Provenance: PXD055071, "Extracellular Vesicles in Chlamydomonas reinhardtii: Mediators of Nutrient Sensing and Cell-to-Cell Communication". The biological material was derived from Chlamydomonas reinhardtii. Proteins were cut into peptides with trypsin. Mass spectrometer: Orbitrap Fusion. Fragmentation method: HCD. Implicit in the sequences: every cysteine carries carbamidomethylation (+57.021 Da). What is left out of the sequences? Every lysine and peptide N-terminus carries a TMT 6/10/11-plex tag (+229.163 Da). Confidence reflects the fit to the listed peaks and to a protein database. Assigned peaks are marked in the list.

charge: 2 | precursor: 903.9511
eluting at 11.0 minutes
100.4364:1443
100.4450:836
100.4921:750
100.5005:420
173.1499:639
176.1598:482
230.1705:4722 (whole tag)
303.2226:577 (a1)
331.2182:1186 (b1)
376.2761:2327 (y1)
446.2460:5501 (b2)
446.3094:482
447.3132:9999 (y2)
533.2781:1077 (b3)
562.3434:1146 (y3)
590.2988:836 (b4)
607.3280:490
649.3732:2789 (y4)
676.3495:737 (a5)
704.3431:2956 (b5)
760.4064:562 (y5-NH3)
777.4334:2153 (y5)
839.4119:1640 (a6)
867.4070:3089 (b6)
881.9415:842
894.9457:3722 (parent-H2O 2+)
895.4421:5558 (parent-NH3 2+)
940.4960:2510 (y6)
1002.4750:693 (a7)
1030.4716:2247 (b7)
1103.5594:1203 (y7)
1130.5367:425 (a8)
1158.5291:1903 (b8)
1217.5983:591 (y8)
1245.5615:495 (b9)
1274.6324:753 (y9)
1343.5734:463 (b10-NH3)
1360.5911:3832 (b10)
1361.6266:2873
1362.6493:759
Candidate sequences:
* TDSGNYYQSDAK, very high
PTMs: only the fixed ones
Formula: C72[13C]8H121N17[15N]2O28
Precursor mass error: +2.2 ppm
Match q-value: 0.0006
Precursor neutral mass: 1805.888 Da
Order taken from the database: none